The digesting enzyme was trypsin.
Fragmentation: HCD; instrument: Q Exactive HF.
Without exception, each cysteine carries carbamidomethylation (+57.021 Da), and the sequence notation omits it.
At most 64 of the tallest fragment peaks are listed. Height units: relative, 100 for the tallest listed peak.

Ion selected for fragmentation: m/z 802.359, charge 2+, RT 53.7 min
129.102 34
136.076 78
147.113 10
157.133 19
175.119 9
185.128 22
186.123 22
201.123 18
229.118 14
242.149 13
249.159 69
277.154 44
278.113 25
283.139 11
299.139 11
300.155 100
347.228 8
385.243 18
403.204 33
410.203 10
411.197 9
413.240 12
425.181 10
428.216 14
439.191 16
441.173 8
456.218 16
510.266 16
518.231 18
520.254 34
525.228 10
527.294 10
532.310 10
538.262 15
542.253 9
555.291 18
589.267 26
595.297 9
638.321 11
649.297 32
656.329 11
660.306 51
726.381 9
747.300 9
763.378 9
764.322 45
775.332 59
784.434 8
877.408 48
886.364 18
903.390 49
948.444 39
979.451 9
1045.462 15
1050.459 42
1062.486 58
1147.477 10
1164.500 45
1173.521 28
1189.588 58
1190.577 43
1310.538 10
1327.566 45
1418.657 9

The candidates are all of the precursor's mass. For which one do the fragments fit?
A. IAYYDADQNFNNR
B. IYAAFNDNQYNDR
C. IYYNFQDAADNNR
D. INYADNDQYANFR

IYYNFQDAADNNR, listed as C. The counts of b and y ions that match are 3 for A, 3 for B, 11 for C and 1 for D.

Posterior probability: 0.99
Peak labels:
136.076 → Imm-Y
249.159 → a2
775.332 → y7
660.306 → y6
903.390 → y8
1327.566 → y11
1164.500 → y10
277.154 → b2
1050.459 → y9
403.204 → y3
589.267 → y5
886.364 → y8-NH3
518.231 → y4
1310.538 → y11-NH3
1147.477 → y10-NH3
425.181 → internal YNF
175.119 → y1
441.173 → internal YYN